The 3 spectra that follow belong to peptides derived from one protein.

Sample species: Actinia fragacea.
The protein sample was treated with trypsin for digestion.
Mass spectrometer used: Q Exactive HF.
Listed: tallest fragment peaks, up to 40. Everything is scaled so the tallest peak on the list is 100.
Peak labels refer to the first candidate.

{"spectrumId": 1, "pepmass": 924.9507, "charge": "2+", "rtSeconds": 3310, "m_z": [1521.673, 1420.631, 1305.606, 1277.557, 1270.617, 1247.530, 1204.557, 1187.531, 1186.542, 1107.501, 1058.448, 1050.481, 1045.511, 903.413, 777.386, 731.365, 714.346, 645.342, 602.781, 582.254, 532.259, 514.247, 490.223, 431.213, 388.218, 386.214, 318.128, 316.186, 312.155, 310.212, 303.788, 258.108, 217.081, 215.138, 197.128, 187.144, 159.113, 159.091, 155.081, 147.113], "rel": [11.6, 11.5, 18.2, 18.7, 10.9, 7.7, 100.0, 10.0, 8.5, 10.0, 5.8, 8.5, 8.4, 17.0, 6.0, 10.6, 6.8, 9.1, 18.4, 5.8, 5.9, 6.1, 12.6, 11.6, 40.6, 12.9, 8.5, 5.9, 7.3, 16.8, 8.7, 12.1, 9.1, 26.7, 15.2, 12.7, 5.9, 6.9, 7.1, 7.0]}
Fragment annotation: 147.113 y1 +K, 490.223 y4 +NND, 731.365 y6 +QI, 903.413 y8 +GD, 1050.481 y9 +F, 1107.501 y10 +G, 1204.557 y11 +P, 602.781 y11^2, 1305.606 y12 +T, 1420.631 y13 +D, 1521.673 y14 +T, 215.138 b2 +LT, 645.342 b6, 714.346 y6-NH3, 1186.542 y11-H2O, 1187.531 y11-NH3, 197.128 b2-H2O, 310.212 b3-H2O, 187.144 a2, 155.081 internal-PG, 217.081 internal-TD, 316.186 internal-TLT, 318.128 internal-TDT, 431.213 internal-TLTD
Shortlist: {"LTLTDTPGFGDQINNDK": "near certain, 99%"}

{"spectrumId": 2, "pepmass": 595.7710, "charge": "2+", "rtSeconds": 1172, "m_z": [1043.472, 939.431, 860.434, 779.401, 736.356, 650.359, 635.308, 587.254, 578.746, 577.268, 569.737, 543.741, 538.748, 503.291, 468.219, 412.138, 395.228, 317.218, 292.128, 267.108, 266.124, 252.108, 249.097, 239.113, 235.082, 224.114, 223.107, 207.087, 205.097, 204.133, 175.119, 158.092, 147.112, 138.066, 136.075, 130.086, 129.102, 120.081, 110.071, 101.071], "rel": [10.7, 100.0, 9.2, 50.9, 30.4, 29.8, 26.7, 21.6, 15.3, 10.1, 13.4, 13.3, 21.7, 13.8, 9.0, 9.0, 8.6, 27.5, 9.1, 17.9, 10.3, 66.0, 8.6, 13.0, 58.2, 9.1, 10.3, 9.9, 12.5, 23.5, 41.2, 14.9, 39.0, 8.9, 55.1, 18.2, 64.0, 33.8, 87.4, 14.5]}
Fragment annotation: 175.119 y1 +R, 503.291 y4 +SQL, 650.359 y5 +F, 779.401 y6 +E, 939.431 y7 +C[+57.0215], 538.748 y8^2 +H, 252.108 b2 +NH, 412.138 b3 +C[+57.0215], 158.092 y1-NH3, 235.082 b2-NH3, 224.114 a2, 587.254 parent-NH3^2, 101.071 Q immonium, 110.071 H immonium, 120.081 F immonium
Shortlist: {"NHC[+57.0215]EFSQLR": "near certain, 99%"}

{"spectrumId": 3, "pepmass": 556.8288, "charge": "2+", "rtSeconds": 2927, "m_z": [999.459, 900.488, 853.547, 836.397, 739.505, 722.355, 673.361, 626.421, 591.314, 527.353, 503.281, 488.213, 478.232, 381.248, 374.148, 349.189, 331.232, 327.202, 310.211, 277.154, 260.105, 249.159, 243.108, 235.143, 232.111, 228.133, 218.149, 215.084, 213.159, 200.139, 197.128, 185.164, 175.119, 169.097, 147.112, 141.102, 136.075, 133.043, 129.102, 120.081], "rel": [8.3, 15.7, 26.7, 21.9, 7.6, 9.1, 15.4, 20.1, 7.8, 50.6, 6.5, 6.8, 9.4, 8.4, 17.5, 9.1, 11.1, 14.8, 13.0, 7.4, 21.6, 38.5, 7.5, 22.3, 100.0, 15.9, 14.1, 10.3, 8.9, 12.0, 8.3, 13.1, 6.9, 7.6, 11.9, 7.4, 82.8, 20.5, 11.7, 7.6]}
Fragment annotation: 147.112 y1 +K, 218.149 y2 +A, 331.232 y3 +I, 527.353 y5 +PV, 626.421 y6 +V, 739.505 y7 +I, 853.547 y8 +N, 260.105 b2 +C[+57.0215]V, 374.148 b3 +N, 129.102 y1-H2O, 200.139 y2-H2O, 133.043 a1, 232.111 a2, 185.164 internal-IV-CO, 197.128 internal-VP, 213.159 internal-IV, 228.133 internal-NI, 310.211 internal-IVP, 327.202 internal-VNI, 381.248 internal-PVIA
Shortlist: {"C[+57.0215]VNIVPVIAK": "near certain, 99%"}
Looks chimeric with: LYNMIEMAK [z=2] - 277.154 b2, 349.189 y3, 478.232 y4, 591.314 y5, 722.355 y6, 836.397 y7, 999.459 y8

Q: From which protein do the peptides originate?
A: Neuronal-specific septin-3-like isoform X1 (LOC116302183, A0A6P8IKI7, Actinia tenebrosa).

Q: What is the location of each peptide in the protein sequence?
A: LTLTDTPGFGDQINNDK (177-193), CVNIVPVIAK (255-264), NHCEFSQLR (349-357).

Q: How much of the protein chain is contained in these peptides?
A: 9% (36 of 406 residues).